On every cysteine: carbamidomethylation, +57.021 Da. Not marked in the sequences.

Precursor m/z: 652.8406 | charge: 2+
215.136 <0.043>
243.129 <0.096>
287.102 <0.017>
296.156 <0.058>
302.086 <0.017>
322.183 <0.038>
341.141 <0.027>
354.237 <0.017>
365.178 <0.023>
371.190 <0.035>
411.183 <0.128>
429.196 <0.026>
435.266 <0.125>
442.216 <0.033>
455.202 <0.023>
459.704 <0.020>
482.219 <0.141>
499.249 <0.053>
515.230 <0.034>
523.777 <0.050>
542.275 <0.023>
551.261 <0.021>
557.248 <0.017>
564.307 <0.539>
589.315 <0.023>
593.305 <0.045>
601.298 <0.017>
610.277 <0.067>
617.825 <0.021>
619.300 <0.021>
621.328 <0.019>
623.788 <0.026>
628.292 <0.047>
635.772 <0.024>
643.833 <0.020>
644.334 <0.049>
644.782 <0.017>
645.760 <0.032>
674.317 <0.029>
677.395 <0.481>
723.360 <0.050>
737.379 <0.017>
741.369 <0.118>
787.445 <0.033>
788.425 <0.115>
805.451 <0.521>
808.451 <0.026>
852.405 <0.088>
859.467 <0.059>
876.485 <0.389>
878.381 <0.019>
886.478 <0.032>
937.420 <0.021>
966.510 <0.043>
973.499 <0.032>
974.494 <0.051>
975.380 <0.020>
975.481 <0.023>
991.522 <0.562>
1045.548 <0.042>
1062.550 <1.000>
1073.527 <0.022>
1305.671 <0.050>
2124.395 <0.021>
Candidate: EIADAQLELFR
Assignment confidence: secure
Competing matches: none
Modified residues: none
Calculated monoisotopic mass: 1303.6772 Da
Mass error: -8.1 ppm
Share of listed intensity explained: 84%
Taxon: Periconia digitata
Observed mass: 1303.667 Da
Order not fixed by the main ion series: E1-I2, F10-R11
Interpreted peaks: 322.183 = y2, 435.266 = y3, 564.307 = y4, 677.395 = y5, 805.451 = y6, 876.485 = y7, 991.522 = y8, 1062.550 = y9, 243.129 = b2, 429.196 = b4, 628.292 = b6, 741.369 = b7, 787.445 = y6-H2O, 788.425 = y6-NH3, 859.467 = y7-NH3, 973.499 = y8-H2O, 974.494 = y8-NH3, 1045.548 = y9-NH3, 296.156 = b3-H2O, 411.183 = b4-H2O, 482.219 = b5-H2O, 610.277 = b6-H2O, 723.360 = b7-H2O, 852.405 = b8-H2O, 215.136 = a2, 643.833 = p-H2O²⁺, 644.334 = p-NH3²⁺, 371.190 = QLE internal

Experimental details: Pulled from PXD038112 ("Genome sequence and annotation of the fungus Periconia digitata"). Species of origin: Periconia digitata. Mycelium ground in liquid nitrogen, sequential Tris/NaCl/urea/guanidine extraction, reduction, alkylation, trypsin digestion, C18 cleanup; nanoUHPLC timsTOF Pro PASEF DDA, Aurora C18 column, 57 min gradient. Sample details: strain: Y3 (CNCM I-4278); material: mycelium. Protease: trypsin. The instrument in this experiment was timsTOF Pro.